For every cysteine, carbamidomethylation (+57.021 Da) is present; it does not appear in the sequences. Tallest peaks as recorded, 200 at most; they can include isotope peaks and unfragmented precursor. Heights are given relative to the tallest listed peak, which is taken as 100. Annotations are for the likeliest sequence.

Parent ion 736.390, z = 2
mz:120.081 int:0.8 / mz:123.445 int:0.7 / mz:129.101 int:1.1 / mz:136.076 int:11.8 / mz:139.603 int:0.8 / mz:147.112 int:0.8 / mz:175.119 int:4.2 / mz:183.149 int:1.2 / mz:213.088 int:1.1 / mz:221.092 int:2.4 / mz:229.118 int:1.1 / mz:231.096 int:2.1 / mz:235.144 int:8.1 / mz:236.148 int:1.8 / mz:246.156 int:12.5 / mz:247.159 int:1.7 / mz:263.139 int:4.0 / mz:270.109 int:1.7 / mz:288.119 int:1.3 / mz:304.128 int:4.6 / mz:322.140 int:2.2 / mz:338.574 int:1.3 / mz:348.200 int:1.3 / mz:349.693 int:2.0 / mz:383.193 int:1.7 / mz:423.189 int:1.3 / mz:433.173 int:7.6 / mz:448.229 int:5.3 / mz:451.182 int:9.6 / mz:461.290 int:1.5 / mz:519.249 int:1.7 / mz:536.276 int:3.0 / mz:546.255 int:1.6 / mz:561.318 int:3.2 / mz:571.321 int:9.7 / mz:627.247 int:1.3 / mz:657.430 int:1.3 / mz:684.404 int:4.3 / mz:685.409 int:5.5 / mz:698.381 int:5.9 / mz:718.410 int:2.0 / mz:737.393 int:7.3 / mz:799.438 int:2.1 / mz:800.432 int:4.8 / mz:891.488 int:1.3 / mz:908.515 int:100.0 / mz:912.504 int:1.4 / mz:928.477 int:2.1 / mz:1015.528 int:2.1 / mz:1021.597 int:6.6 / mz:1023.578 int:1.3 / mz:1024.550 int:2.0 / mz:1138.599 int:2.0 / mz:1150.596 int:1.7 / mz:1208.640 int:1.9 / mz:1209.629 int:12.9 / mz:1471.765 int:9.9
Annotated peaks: {"908.52": "y7+", "136.08": "imm(Y)", "1471.77": "p+", "451.18": "b4+", "433.17": "b4-H2O+", "1021.60": "y8+", "698.38": "y5+", "448.23": "y3+", "304.13": "b3-H2O+", "175.12": "y1+", "561.32": "y4+", "221.09": "b2+", "322.14": "b3+", "231.10": "internal TE", "1024.55": "b9+", "270.11": "internal GTE-H2O", "546.26": "b5-H2O+", "461.29": "internal IPIH", "423.19": "a4+", "348.20": "internal PIH", "891.49": "y7-NH3+", "288.12": "internal GTE", "213.09": "internal TE-H2O"}
Sequence: YGTEIPIHILCR
Match probability: 99%
Modified residues: only the fixed ones; Chemical formula: C66H106N18O18S; Calculated mass: 1470.7653 Da; Cleavages seen: 8 of 11; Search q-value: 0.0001; Protein: Proteasome subunit alpha type (LOC113498313, A0A7E5W0F4); Residues: 105-116; Taxon: Trichoplusia ni; Precursor neutral mass: 1470.765 Da; Order not fixed by the main ion series: Y1-G2, P6-I7, L10-C11

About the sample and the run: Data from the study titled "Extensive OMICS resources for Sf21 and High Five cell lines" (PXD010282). Species listed for the study: Spodoptera frugiperda and Trichoplusia ni. Recorded for this sample: strain: High Five; material: cells; extract: tryptic peptides, high pH reversed-phase prefractionated; method: MaxQuant Andromeda peak list, HCD FTMS. The peptides come from proteins digested with trypsin. The software merged each recognised isotope cluster into one peak at charge 1.